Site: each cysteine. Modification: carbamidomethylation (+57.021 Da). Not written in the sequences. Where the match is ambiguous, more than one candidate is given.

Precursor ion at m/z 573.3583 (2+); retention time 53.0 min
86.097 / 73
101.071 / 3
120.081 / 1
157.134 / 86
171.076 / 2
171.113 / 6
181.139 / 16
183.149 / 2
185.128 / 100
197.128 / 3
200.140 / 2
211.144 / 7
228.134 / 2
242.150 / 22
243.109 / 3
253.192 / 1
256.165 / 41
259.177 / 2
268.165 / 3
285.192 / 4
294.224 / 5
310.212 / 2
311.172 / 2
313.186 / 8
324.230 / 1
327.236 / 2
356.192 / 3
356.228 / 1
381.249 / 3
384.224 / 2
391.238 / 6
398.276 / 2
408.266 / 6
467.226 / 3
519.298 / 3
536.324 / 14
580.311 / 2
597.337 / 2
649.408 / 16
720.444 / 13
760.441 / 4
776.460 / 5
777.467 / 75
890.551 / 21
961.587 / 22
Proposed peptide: ALALGALQNIR[Label:13C(6)] 99%
PTMs: a heavy SILAC label on R11
Formula: C44[13C]6H90N16O14
Precursor mass error: -0.3 ppm
Intensity explained: 92%
Protein's organism: Homo sapiens
Labelled peaks:
imm(L/I) 86.097
imm(Q) 101.071
a2 157.134
internal LG 171.113
y1 181.139
b2 185.128
internal NI-CO 200.140
internal NI 228.134
internal LQ 242.150
internal QN 243.109
b3 256.165
y2 294.224
internal ALQ 313.186
internal LQN 356.192
y3-NH3 391.238
y3 408.266
y4-NH3 519.298
y4 536.324
y5 649.408
y6 720.444
y7-NH3 760.441
y7 777.467
y8 890.551
y9 961.587

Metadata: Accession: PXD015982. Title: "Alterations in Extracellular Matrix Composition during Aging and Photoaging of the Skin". Species: Homo sapiens. Recorded for this sample: material: skin, hip; extract: cellular fraction (NaCl/CHAPS). The proteins were cleaved with trypsin. For these measurements the instrument was LTQ Orbitrap Velos.